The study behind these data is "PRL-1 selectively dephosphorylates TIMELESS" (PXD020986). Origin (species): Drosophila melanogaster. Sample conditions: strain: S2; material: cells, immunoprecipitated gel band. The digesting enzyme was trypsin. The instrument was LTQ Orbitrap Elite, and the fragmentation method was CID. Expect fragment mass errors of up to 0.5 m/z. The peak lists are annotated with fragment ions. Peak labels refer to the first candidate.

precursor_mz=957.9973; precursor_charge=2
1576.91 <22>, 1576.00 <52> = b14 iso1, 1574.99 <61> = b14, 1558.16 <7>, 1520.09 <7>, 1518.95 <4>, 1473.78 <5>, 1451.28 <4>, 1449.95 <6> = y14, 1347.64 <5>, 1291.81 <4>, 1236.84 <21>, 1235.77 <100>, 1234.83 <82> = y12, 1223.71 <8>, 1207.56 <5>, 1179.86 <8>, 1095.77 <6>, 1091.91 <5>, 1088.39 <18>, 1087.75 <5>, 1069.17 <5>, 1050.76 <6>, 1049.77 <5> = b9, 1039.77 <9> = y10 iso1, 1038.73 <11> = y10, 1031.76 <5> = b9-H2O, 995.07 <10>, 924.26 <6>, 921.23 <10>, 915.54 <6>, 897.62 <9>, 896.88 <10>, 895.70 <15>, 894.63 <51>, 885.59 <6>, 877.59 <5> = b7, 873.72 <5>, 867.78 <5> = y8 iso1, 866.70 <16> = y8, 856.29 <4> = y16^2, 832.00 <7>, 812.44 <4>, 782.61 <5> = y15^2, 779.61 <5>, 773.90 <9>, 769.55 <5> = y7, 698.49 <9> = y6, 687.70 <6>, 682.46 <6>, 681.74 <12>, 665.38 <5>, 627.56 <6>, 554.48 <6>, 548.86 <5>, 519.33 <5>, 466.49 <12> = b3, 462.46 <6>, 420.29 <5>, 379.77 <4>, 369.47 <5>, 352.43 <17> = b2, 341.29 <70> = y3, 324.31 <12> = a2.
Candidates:
#1 [Carbamidomethyl]-FFNSKPVTAPAELDPPK	fair
Observed mass: 1913.980 Da